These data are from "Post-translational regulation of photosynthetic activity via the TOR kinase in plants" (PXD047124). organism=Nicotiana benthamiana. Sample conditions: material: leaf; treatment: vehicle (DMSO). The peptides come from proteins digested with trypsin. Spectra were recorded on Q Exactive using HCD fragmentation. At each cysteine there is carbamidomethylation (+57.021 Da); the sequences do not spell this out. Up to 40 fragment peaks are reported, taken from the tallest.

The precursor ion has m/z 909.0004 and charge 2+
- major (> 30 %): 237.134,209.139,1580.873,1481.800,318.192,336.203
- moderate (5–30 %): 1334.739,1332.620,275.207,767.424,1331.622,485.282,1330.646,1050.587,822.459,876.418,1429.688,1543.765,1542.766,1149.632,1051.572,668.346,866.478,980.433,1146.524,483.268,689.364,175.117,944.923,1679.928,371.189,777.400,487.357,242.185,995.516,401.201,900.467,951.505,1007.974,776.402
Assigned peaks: y2 +KK 275.207; y4 +VI 487.357; y7 +GYD 822.459; y8 +E 951.505; y9 +V 1050.587; y10 +V 1149.632; y12 +GQ 1334.739; y13 +F 1481.800; y14 +V 1580.873; y15 +V 1679.928; b2 +HV 237.134; b3 +V 336.203; b4 +F 483.268; b6 +GQ 668.346; b7 +V 767.424; b8 +V 866.478; b9 +E 995.516; b12 +GYD 1330.646; b13 +V 1429.688; b14 +I 1542.766; b3-H2O 318.192; a2 209.139; parent-NH3^2 900.467; internal IK 242.185; b14 isotope 1543.765
Likeliest peptide: HVVFGQVVEGYDVIKK
Reliability: 0.99
PTMs: none; Explained intensity: 77%; Bond coverage: 11 of 15; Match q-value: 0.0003; Measured neutral mass: 1815.986 Da; Order taken from the database: G5-Q6, G10-D12